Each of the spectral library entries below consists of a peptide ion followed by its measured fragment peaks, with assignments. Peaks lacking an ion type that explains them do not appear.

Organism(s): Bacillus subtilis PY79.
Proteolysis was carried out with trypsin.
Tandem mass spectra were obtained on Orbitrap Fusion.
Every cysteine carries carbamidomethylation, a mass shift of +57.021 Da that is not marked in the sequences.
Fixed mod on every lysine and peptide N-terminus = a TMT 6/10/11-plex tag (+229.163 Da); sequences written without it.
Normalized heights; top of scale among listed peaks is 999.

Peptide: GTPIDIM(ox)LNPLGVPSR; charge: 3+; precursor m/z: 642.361
x: 1136.647 height: 45 annotation: b9-64
x: 973.525 height: 108 annotation: b7
x: 952.559 height: 112 annotation: y9
x: 839.476 height: 142 annotation: y8
x: 826.490 height: 260 annotation: b6
x: 725.433 height: 521 annotation: y7
x: 713.405 height: 999 annotation: b5
x: 628.379 height: 87 annotation: y6
x: 598.378 height: 104 annotation: b4
x: 515.295 height: 174 annotation: y5
x: 457.298 height: 45 annotation: a3
x: 388.241 height: 159 annotation: b2
x: 359.206 height: 136 annotation: y3
x: 342.178 height: 116 annotation: y3-17
x: 268.167 height: 63 annotation: internal-PLG
x: 230.171 height: 436 annotation: tag ion
x: 175.119 height: 125 annotation: y1
Assignment confidence: 0.99